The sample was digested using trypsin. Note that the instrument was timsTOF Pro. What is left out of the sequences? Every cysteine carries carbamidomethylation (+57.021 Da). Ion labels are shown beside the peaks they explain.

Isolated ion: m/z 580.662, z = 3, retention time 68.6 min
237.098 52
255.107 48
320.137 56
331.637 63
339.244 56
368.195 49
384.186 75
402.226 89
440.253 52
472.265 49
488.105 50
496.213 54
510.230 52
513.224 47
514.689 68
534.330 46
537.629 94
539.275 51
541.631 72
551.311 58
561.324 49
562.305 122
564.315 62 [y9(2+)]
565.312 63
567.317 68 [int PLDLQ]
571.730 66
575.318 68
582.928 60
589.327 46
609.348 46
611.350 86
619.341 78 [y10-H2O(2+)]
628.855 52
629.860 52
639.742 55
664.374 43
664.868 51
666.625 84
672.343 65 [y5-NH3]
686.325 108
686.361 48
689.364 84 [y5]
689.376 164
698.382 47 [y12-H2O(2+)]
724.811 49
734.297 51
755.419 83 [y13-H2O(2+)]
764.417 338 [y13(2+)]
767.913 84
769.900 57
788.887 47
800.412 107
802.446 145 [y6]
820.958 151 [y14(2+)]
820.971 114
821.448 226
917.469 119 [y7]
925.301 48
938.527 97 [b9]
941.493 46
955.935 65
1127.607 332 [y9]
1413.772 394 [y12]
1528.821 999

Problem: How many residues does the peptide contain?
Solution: It has 15 residues.

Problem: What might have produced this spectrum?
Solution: VLNSAKPLDLQWDLK
Confidence in the match: near certain